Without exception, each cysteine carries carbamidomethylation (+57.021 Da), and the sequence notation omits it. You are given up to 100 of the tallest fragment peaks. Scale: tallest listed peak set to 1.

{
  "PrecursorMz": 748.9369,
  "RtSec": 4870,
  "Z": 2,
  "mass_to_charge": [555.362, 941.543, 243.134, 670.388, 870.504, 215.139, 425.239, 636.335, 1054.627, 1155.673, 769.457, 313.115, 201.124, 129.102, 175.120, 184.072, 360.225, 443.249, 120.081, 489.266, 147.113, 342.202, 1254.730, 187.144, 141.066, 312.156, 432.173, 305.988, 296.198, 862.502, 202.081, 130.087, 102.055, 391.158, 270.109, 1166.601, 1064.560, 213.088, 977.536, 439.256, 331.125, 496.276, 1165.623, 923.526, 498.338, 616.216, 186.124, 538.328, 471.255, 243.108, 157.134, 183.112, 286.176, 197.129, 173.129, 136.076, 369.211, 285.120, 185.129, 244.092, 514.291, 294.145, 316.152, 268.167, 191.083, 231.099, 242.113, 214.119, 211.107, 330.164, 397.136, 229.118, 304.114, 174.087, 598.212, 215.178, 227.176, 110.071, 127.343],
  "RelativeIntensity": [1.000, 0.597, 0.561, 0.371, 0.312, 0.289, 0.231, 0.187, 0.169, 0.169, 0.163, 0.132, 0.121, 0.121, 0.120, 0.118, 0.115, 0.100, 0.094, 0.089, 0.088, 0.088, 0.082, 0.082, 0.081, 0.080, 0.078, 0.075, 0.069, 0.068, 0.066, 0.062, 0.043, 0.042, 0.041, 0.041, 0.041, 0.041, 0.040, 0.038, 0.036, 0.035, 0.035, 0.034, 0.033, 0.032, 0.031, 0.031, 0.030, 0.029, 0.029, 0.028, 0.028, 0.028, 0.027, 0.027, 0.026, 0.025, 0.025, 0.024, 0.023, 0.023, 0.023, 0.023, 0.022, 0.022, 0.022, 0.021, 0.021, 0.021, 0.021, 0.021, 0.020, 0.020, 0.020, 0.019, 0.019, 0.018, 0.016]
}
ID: IEVTIATVN[Deamidated]GPIIR
Estimated confidence: 0.99
Alternative assignments: n/a
PTMs: deamidation on N9 | Chemical formula: C67H117N17O21 | Precursor error: -1.2 ppm | Matched intensity: 66% | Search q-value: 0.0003 | Measured neutral mass: 1495.859 Da
Matched peaks:
  175.120 y1
  498.338 y4
  555.362 y5
  670.388 y6
  769.457 y7
  870.504 y8
  941.543 y9
  1054.627 y10
  1155.673 y11
  243.134 b2
  342.202 b3
  443.249 b4
  923.526 y9-H2O
  425.239 b4-H2O
  538.328 b5-H2O
  215.139 a2
  157.134 internal-IA-CO
  173.129 internal-VT-CO
  183.112 internal-VT-H2O
  185.129 internal-IA
  201.124 internal-VT
  211.107 internal-EV-H2O
  227.176 internal-II
  229.118 internal-EV
  268.167 internal-GPI
  270.109 internal-N[Deamidated]GP
  286.176 internal-TIA
  312.156 internal-EVT-H2O
  316.152 internal-TVN[Deamidated]
  330.164 internal-EVT
  102.055 Imm-E

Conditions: The sample was obtained from Clostridioides difficile 630. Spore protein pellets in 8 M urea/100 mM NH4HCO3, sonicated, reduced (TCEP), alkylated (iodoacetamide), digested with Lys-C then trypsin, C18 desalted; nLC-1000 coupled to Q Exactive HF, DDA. Sample details: strain: 630; material: spores; extract: total spore proteins, urea 8 M. The protein sample was treated with trypsin for digestion. Mass spectrometer Q Exactive HF, fragmentation HCD.